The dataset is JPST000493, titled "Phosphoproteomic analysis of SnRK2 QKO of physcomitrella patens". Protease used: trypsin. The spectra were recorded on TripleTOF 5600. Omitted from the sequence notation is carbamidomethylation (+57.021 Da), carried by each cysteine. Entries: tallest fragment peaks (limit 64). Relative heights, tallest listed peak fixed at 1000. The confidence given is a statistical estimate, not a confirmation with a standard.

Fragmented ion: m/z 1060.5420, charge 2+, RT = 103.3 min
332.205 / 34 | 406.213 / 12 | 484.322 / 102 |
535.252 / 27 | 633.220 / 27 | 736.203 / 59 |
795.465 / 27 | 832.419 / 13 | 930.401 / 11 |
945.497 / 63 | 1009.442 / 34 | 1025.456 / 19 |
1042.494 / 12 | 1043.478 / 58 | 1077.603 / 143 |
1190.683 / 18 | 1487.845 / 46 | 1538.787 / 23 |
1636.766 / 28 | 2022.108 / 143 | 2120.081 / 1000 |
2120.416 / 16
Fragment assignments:
y4 484.322
y7 +PVD 795.465
y11 1077.603
y12 +I 1190.683
y15 +PSL 1487.845
b5 633.220
b8 +PSL 930.401
b9 +I 1043.478
b16 1636.766
b4-H3PO4 406.213
b5-H3PO4 535.252
b8-H3PO4 832.419
b9-H3PO4 945.497
b9-H2O 1025.456
b16-H3PO4 1538.787
precursor 2120.081
Putative IDs:
1. (-17.03)-QPS(+79.97)KEPSLIPGGAPVDPLVR, fairly high
Elemental formula: C92H151N24O31P; Monoisotopic mass: 2119.0715 Da; Explained intensity: 84%; Bond coverage: 5 of 19; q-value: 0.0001; Measured neutral mass: 2119.069 Da; Order not fixed by the main ion series: Q1-E5, P6-L8, P10-A13, P14-D16, P17-R20